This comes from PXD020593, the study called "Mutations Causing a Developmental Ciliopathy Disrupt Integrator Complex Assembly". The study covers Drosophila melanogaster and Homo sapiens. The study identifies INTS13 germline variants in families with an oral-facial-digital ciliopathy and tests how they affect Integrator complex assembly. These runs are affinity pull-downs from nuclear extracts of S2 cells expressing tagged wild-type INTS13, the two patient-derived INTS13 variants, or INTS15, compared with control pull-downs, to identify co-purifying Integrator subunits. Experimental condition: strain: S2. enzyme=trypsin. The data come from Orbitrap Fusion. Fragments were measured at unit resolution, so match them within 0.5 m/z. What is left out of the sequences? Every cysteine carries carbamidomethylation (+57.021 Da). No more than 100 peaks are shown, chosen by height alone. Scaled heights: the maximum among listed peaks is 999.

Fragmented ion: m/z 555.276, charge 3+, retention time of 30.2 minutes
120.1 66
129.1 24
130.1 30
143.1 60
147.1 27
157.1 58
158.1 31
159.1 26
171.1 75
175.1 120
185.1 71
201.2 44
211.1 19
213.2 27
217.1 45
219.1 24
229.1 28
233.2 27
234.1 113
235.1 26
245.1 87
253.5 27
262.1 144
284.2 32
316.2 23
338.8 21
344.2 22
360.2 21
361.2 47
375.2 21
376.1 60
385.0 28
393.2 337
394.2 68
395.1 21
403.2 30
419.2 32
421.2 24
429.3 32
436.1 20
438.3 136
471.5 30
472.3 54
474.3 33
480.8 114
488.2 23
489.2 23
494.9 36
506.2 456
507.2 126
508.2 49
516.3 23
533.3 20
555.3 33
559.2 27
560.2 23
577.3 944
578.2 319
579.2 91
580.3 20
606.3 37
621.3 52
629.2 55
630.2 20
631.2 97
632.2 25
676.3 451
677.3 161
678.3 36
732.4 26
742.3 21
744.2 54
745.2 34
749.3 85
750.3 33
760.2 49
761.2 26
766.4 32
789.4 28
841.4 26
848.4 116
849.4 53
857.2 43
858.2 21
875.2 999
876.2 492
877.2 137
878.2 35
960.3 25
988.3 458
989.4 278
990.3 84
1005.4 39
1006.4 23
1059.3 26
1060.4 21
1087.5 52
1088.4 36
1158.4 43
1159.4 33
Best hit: MDRLDEDIVALMSR
Confidence: very high
Modified residues: none
Bonds covered: 10 of 13
Protein match: DNA topoisomerase 2 (Top2, P15348)
Position in protein: 209-222
Protein's organism: Drosophila melanogaster
Order taken from the database: M1-R3, D5-E6
Peaks accounted for:
y1-H2O 157.1
y1 175.1
a2 219.1
y2-NH3 245.1
y2 262.1
y3-NH3 376.1
y3 393.2
y3 13C 394.2
b3 403.2
b7²⁺ 438.3
y4 506.2
y4 13C 507.2
b4 516.3
y5-H2O 559.2
y5 577.3
y5 13C 578.2
b5 or y11²⁺ 631.2
y6 676.3
y6 13C 677.3
b6-H2O 742.3
b6 760.2
b6 13C 761.2
y7 789.4
b7 875.2
b7 13C 876.2
b8 988.3
b8 13C 989.4
b9 1087.5
b9 13C 1088.4
b10 1158.4
b10 13C 1159.4